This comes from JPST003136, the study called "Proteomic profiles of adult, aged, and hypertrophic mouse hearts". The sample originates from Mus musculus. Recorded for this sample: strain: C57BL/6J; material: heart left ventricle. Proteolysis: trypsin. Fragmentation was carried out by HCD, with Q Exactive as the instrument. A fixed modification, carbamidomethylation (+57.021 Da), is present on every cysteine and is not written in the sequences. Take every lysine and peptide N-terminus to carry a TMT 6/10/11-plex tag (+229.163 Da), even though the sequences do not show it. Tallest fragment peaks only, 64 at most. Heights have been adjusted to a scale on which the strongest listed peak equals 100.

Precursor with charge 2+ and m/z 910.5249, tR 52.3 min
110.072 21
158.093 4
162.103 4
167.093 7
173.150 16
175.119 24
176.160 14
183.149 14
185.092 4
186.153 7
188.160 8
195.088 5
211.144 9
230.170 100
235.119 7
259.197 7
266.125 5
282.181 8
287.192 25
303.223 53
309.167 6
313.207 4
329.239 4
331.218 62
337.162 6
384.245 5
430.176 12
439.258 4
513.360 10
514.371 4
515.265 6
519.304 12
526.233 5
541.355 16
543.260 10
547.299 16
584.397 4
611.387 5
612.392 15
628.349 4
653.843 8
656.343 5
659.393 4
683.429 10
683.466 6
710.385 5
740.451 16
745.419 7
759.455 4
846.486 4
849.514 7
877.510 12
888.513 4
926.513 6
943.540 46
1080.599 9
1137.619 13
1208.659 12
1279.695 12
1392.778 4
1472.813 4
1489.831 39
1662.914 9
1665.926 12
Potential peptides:
* TPIAAGHPSMNLLLR	almost certain, 99%
Modified residues: only the fixed ones
Molecular formula: C78[13C]4H139N22[15N]O21S
Calculated monoisotopic mass: 1819.0341 Da
Precursor error: +0.6 ppm
Species: Mus musculus
Residues the ladder does not order: M10-N11
Fragment ions: {"imm H": 110.072, "y1-NH3": 158.093, "internal GH-CO": 167.093, "y1": 175.119, "internal PI-CO": 183.149, "internal PS": 185.092, "internal GH": 195.088, "internal PI": 211.144, "tag ion": 230.170, "internal HP": 235.119, "internal AGH": 266.125, "internal PIA": 282.181, "a1": 303.223, "b1": 331.218, "internal AAGH": 337.162, "internal PSMN": 430.176, "b7²⁺": 439.258, "a3": 513.360, "y4": 514.371, "b3": 541.355, "internal PSMNL": 543.260, "internal PIAAGH": 547.299, "a4": 584.397, "y5-NH3": 611.387, "b4": 612.392, "b11²⁺": 653.843, "internal PSMNLL": 656.343, "b5": 683.429, "b12²⁺": 710.385, "b6": 740.451, "y14²⁺": 745.419, "y6": 759.455, "y7": 846.486, "a7": 849.514, "b7": 877.510, "y8-NH3": 926.513, "y8": 943.540, "y9": 1080.599, "y10": 1137.619, "y11": 1208.659, "y12": 1279.695, "y13": 1392.778, "y14-NH3": 1472.813, "y14": 1489.831}